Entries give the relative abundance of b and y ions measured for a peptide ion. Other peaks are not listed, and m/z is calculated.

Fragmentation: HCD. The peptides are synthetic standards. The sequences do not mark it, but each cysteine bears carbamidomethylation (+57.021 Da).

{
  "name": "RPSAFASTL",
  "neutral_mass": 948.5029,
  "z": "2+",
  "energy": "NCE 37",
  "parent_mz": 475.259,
  "mz": [132.102, 233.150, 254.161, 280.153, 315.672, 341.193, 412.230, 559.299, 630.336, 717.368, 818.416],
  "intensity": [68, 49, 6, 3, 4, 4, 61, 100, 84, 53, 19],
  "label": ["y1", "y2", "b2", "b5(2+)", "b6(2+)", "b3", "b4", "b5", "b6", "b7", "b8"]
}

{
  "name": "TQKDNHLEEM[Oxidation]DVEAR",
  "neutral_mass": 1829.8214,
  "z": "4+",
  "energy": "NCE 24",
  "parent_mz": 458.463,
  "mz": [175.119, 230.114, 237.637, 246.156, 365.840, 375.199, 414.852, 415.524, 453.194, 473.235, 474.267, 483.736, 548.257, 589.294, 621.775, 622.782, 679.288, 724.337, 837.421],
  "intensity": [7, 6, 2, 22, 2, 100, 11, 4, 8, 3, 11, 4, 24, 11, 14, 5, 68, 2, 2],
  "label": ["y1", "b2", "y4(2+)", "y2", "b9(3+)", "y3", "b10(3+)", "y10(3+)", "b11(3+)", "b4", "y4", "b8(2+)", "b9(2+)", "y5", "b10(2+)", "y10(2+)", "b11(2+)", "b6", "b7"]
}

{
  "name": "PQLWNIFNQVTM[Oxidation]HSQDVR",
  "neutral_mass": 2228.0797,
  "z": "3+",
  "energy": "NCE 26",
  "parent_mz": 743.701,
  "mz": [175.119, 226.119, 274.187, 339.203, 495.227, 525.282, 604.305, 639.325, 665.812, 739.346, 752.409, 795.888, 813.398, 852.910, 945.949, 978.457, 989.447, 1002.491, 1066.521, 1088.515],
  "intensity": [16, 68, 100, 42, 11, 11, 11, 5, 5, 42, 16, 5, 5, 26, 47, 53, 11, 79, 11, 5],
  "label": ["y1", "b2", "y2", "b3", "y8(2+)", "b4", "y5", "b5", "y11(2+)", "y12(2+)", "b6", "y13(2+)", "b13(2+)", "y14(2+)", "y15(2+)", "b16(2+)", "y8", "y16(2+)", "y17(2+)", "y9"]
}

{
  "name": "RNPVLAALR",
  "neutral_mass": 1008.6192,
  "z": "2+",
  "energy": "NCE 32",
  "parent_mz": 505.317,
  "mz": [175.119, 271.151, 272.184, 288.203, 290.682, 326.200, 359.240, 361.719, 370.245, 418.261, 427.266, 430.277, 467.272, 543.361, 580.357, 642.430, 651.394, 722.431, 739.482, 835.515, 853.525],
  "intensity": [100, 24, 2, 3, 4, 14, 4, 6, 7, 1, 2, 8, 10, 16, 19, 4, 32, 55, 81, 38, 48],
  "label": ["y1", "b2", "y5(2+)", "y2", "b5(2+)", "b6(2+)", "y3", "b7(2+)", "y7(2+)", "b8(2+)", "y8(2+)", "y4", "b4", "y5", "b5", "y6", "b6", "b7", "y7", "b8", "y8"]
}

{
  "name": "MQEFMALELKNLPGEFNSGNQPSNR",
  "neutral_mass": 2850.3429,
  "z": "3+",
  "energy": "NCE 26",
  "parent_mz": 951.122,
  "mz": [175.119, 260.106, 289.162, 376.194, 389.149, 473.247, 487.226, 536.217, 560.760, 601.305, 667.258, 668.325, 702.319, 715.348, 724.867, 738.295, 758.861, 772.370, 851.379, 859.402, 879.930, 936.472, 973.445, 980.422, 1000.993, 1040.498, 1057.535, 1093.053, 1120.513, 1158.574, 1190.059, 1221.601, 1232.108, 1249.556, 1296.629, 1306.577, 1335.644, 1403.630, 1448.728, 1516.714, 1630.757, 1758.852],
  "intensity": [9, 76, 4, 4, 51, 98, 2, 24, 3, 16, 8, 7, 100, 9, 4, 11, 6, 35, 10, 37, 19, 15, 44, 11, 18, 3, 18, 19, 29, 13, 2, 3, 13, 5, 23, 17, 8, 93, 28, 8, 11, 1],
  "label": ["y1", "b2", "y2", "y3", "b3", "y4", "y9(2+)", "b4", "y10(2+)", "y5", "b5", "b11(2+)", "y13(2+)", "y6", "b12(2+)", "b6", "y14(2+)", "y7", "b7", "y8", "y16(2+)", "y17(2+)", "y9", "b8", "y18(2+)", "b18(2+)", "y19(2+)", "y20(2+)", "y10", "y21(2+)", "b21(2+)", "b10", "y22(2+)", "y11", "y23(2+)", "y12", "b11", "y13", "b12", "y14", "y15", "y16"]
}